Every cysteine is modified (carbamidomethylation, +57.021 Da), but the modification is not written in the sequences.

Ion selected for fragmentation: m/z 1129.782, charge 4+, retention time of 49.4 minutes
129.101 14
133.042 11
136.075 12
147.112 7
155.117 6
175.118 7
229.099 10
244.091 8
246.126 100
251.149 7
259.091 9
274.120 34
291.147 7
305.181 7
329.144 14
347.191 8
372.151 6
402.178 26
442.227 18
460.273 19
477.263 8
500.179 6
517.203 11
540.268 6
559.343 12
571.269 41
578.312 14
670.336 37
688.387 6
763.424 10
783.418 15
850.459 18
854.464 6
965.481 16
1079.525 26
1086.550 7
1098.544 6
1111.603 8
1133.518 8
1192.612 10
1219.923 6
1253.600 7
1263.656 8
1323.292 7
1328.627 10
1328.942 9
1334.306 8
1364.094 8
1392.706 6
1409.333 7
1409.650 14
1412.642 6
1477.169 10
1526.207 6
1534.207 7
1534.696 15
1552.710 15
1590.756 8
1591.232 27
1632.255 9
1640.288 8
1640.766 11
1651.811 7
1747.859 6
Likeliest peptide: CLQDQNTYTLVIDKVNTEDHQGEYVCEALNDSGKTATSAK
Conf.: 99%
Elemental formula: C188H299N53O72S2 | Calculated monoisotopic mass: 4515.0806 Da | Matched intensity: 54% | Backbone bonds with an ion: 21 of 39 | From protein: Titin (TTN, Q8WZ42) | Position in protein: 4335-4374 | Organism: Homo sapiens | Residues whose order the peaks leave open: C1-L2, Q5-L10, D13-K14, V15-D19, H20-Y24, G33-K34, A36-T37, S38-A39
Marked peaks:
y_1: 147.11
y_3: 305.18
y_5: 477.26
y_6: 578.31
y_8: 763.42
y_9: 850.46
y_10: 965.48
y_11: 1079.53
y_11^2: 540.27
y_12: 1192.61
y_13: 1263.66
y_14: 1392.71
y_15: 1552.71
y_16: 1651.81
y_21^2: 1133.52
y_26^2: 1412.64
y_28^2: 1534.21
y_29^2: 1590.76
y_30^2: 1640.29
b_2: 274.12
b_3: 402.18
b_4: 517.20
y_1-H2O: 129.10
y_7-H2O: 688.39
y_15-H2O: 1534.70
b_4-NH3: 500.18
a_1: 133.04
a_2: 246.13
QD internal: 244.09
QDQ internal: 372.15
immonium Y: 136.08

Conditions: organism=Homo sapiens. Experimental condition: clinical group: histologically normal; time: fetal; material: heart; extract: basic reversed-phase peptide fractionation; method: basic reversed-phase fractionation, LTQ Orbitrap Elite; fraction: 19. The proteins were cleaved with trypsin. Ion dissociation was performed by HCD.